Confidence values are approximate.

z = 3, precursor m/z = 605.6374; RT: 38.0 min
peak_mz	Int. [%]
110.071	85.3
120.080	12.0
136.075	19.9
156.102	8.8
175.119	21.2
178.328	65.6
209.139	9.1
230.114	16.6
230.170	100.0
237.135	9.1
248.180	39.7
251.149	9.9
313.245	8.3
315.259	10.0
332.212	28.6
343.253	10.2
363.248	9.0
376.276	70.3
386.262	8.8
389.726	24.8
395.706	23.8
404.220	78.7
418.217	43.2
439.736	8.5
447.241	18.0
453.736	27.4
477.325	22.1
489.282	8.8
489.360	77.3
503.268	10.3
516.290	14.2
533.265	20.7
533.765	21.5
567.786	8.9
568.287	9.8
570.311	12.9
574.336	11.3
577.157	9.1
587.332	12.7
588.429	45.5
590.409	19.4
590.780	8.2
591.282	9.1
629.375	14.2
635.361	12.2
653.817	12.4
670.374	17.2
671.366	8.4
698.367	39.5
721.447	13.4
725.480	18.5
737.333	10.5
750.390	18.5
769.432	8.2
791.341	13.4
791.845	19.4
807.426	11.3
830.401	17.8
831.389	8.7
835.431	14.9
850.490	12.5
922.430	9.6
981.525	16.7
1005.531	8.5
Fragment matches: y1 175.119; y3++ 332.212; y4++ 389.726; y5++ 447.241; y7++ 533.265; y8++ 590.780; b1 343.253; b3 635.361; b4 750.390; b6 922.430; a1 315.259; immonium Y 136.075; tag ion 230.170; y7++ isotope 533.765; y8++ isotope 591.282
Match: (tmt)-IYEDGDDDMK(tmt)R
Probability correct: 0.90
Alternatives: -
Modifications: a TMT 6/10/11-plex tag on the N-terminus and a TMT 6/10/11-plex tag on K10 | Theoretical neutral mass: 1813.8922 Da | Error: -1.0 ppm | Share of listed intensity explained: 24% | Cleavages seen: 7 of 10 | Observed mass: 1813.890 Da | Residues the ladder does not order: Y2-E3, G5-D6, M9-K10

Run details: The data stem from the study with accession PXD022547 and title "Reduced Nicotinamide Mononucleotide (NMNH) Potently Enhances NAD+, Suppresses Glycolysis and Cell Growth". Sample organism: Homo sapiens. Experimental condition: material: cultured cells. Digestion enzyme: trypsin. Spectra were acquired by HCD fragmentation; the instrument was Orbitrap Fusion Lumos.